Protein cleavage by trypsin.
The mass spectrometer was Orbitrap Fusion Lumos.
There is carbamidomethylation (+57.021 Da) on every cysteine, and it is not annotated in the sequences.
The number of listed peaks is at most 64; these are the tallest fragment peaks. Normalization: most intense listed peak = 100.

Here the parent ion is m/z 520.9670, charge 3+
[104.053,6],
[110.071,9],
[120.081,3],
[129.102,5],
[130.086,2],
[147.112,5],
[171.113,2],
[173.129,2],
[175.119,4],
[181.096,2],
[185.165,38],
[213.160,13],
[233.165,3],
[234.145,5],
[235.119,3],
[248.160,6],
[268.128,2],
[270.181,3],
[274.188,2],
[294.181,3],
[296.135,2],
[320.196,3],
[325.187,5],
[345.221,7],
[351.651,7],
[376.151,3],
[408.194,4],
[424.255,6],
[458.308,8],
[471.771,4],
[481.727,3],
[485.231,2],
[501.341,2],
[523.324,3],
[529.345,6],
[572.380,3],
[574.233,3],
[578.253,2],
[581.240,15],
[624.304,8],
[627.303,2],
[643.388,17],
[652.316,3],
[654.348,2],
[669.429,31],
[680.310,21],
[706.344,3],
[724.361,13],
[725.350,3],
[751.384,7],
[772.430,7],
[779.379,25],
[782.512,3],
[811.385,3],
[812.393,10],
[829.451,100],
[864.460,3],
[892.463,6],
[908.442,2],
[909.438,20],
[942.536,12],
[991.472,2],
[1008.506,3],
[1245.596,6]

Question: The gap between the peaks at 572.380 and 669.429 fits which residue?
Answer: The distance between the peaks is 97.049, which fits the residue mass of proline (P), 97.053.

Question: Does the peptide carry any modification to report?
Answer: Negative.

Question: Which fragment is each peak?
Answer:
  147.112 y1 +K
  173.129 y3(2+) +VV
  501.341 y5 +GV
  572.380 y6 +A
  669.429 y7 +P
  782.512 y8 +L
  581.240 b5
  680.310 b6 +V
  779.379 b7 +V
  892.463 b8 +L
  129.102 y1-H2O
  130.086 y1-NH3
  652.316 a6
  751.384 a7
  325.187 internal-PAGV
  424.255 internal-PAGVV
  523.324 internal-PAGVVV
  110.071 H immonium

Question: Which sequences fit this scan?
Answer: {"HRDGDVVLPAGVVVK": 0.99}

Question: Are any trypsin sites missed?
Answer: After R2; 1 in total.

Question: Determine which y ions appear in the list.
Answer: y1, y3, y5, y6, y7 and y8.

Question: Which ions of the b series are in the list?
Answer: b5, b6, b7 and b8.